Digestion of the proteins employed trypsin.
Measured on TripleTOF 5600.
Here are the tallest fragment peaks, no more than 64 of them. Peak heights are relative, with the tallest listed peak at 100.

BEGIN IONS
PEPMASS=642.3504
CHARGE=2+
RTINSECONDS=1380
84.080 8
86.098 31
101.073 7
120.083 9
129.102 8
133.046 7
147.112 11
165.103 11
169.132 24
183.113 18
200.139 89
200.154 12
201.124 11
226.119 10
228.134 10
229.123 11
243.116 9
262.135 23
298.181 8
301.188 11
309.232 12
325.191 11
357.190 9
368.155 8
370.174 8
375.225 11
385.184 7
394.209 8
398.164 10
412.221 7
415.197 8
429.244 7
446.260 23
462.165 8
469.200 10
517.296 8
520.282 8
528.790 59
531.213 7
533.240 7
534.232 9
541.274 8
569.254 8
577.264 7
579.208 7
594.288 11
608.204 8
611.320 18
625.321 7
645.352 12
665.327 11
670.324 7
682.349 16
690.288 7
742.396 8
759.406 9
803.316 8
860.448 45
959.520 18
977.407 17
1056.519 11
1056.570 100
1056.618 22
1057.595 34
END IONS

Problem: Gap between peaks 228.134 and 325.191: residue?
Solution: Gap: 97.057 | Match: proline (P) | Residue mass: 97.053

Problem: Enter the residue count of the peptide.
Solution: It contains 12 residues.

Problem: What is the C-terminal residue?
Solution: Residue: lysine (K).

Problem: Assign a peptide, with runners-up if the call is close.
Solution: NIPVTNQAAIDK
Reliability: very high

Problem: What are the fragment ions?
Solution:
* 147.112 = y1 +K
* 262.135 = y2 +D
* 375.225 = y3 +I
* 446.260 = y4 +A
* 517.296 = y5 +A
* 645.352 = y6 +Q
* 759.406 = y7 +N
* 860.448 = y8 +T
* 959.520 = y9 +V
* 1056.570 = y10 +P
* 528.790 = y10++
* 228.134 = b2 +NI
* 325.191 = b3 +P
* 129.102 = y1-H2O
* 520.282 = y10-NH3++
* 200.139 = a2
* 183.113 = VT-H2O internal
* 201.124 = VT internal
* 385.184 = NQAA internal
* 412.221 = PVTN internal
* 415.197 = TNQA internal
* 84.080 = imm. K-NH3
* 86.098 = imm. L/I

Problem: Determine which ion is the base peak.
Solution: m/z 1056.570, ion y10, the last 10 residues (PVTNQAAIDK), charge 1+.

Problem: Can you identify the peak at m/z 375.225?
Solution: Peak at m/z 375.225, assigned y3: the last 3 residues (IDK), charge 1+.

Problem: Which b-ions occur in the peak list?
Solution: b2 and b3.